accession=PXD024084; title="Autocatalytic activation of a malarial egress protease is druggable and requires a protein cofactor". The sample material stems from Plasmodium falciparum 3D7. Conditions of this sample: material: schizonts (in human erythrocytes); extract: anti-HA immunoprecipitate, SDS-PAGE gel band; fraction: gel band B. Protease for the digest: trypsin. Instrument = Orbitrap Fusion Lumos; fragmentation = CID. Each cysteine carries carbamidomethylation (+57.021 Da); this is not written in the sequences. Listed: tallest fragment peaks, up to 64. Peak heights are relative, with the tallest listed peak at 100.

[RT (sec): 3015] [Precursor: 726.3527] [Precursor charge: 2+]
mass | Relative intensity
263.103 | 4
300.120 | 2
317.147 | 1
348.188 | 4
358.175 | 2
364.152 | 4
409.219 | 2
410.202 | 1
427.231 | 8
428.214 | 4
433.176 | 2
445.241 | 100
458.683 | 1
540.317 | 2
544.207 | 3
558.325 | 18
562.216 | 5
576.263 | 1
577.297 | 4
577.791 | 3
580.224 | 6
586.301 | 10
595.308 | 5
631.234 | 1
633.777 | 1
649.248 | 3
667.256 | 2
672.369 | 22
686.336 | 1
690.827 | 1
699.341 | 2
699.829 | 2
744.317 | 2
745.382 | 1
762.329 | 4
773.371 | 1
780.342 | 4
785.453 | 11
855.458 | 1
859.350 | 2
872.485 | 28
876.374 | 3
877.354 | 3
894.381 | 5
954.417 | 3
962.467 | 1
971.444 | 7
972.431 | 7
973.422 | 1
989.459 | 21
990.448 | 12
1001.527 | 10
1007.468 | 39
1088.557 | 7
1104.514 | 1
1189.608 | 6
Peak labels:
mz,ion
348.19,y_3
445.24,y_4
558.33,y_5
672.37,y_6
785.45,y_7
872.49,y_8
1001.53,y_9
1088.56,y_10
1189.61,y_11
595.31,y_11 2+
263.10,b_2
364.15,b_3
580.22,b_5
667.26,b_6
780.34,b_7
894.38,b_8
1007.47,b_9
1104.51,b_10
427.23,y_4-H2O
428.21,y_4-NH3
540.32,y_5-H2O
855.46,y_8-NH3
586.30,y_11-H2O 2+
433.18,b_4-H2O
562.22,b_5-H2O
649.25,b_6-H2O
762.33,b_7-H2O
876.37,b_8-H2O
877.35,b_8-NH3
989.46,b_9-H2O
990.45,b_9-NH3
First choice: FDTSESLNLPSNK
Conf.: very strong
Other contenders: none
Modifications: none; Monoisotopic mass: 1450.6940 Da; Precursor mass error: -2.2 ppm; Matched intensity: 87%; From protein: Serine-repeat antigen protein 6 (SERA6, Q9TY96); Location: 54-66; Residues whose order the peaks leave open: F1-D2, S11-K13